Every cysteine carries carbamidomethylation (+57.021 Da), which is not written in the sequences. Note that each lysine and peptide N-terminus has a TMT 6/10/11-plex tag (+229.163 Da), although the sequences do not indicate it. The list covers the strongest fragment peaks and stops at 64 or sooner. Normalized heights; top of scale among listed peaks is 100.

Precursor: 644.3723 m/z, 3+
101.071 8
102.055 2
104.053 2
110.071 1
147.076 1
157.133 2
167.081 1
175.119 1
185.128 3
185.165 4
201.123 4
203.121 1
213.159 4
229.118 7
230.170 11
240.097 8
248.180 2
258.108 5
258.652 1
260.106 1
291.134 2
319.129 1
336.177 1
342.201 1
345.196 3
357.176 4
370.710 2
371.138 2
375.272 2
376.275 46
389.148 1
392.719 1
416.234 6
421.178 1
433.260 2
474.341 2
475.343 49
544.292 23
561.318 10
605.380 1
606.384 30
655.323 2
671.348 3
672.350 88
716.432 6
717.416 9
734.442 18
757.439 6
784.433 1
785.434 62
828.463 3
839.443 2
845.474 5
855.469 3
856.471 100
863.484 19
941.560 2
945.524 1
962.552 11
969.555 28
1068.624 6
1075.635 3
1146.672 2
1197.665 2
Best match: DAQQLAIVEQMVK
Probability: 0.99
Other possibilities: none
Modified residues: only the fixed ones | Calculated monoisotopic mass: 1930.0963 Da | Matched intensity: 93% | Cleavages seen: 12 of 12 | Stretches of unproven order: none
Fragment annotation: [(376.275, "y1+"), (475.343, "y2+"), (606.384, "y3+"), (734.442, "y4+"), (863.484, "y5+"), (962.552, "y6+"), (1075.635, "y7+"), (1146.672, "y8+"), (345.196, "b1+"), (416.234, "b2+"), (544.292, "b3+"), (672.350, "b4+"), (785.434, "b5+"), (856.471, "b6+"), (969.555, "b7+"), (1068.624, "b8+"), (1197.665, "b9+"), (716.432, "y4-H2O+"), (717.416, "y4-NH3+"), (845.474, "y5-H2O+"), (945.524, "y6-NH3+"), (655.323, "b4-NH3+"), (839.443, "b6-NH3+"), (757.439, "a5+"), (941.560, "a7+"), (157.133, "LA-CO internal"), (185.128, "LA internal"), (185.165, "IV-CO internal"), (201.123, "VE-CO internal"), (213.159, "IV internal"), (229.118, "VE internal"), (240.097, "EQ-H2O internal"), (258.108, "EQ internal"), (260.106, "QM internal"), (342.201, "IVE internal"), (357.176, "VEQ internal"), (371.138, "EQM-H2O internal"), (389.148, "EQM internal"), (101.071, "imm(Q)"), (102.055, "imm(E)"), (104.053, "imm(M)"), (230.170, "whole tag")]

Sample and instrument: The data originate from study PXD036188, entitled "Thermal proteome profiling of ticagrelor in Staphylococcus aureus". Species of origin: Staphylococcus aureus. Conditions of this sample: tmt mix: ticagrelor doses and temperatures (2D thermal proteome profiling). Digestion of the proteins employed trypsin. Spectra were acquired on Q Exactive.